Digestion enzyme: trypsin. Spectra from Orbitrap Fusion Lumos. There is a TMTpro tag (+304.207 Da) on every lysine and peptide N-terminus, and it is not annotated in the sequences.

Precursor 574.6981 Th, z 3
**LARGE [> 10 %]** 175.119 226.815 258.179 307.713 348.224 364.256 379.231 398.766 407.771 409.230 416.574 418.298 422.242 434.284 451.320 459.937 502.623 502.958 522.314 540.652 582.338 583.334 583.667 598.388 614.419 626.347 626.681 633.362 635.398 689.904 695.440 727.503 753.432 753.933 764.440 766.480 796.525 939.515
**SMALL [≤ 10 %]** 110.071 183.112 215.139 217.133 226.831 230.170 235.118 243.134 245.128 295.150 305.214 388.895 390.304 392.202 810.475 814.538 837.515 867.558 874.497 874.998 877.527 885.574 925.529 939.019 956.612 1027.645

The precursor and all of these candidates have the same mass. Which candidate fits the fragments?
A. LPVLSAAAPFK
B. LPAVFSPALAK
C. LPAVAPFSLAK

LPVLSAAAPFK, labeled A.

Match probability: 0.99
Peak labels: 305.214 cleaved tag | 348.224 y3++ | 390.304 a1 | 418.298 b1 | 451.320 y1 | 598.388 y2 | 614.419 b3 | 695.440 y3 | 727.503 b4 | 766.480 y4 | 796.525 b5-H2O | 814.538 b5 | 837.515 y5 | 867.558 b6-H2O | 885.574 b6 | 956.612 b7 | 1027.645 b8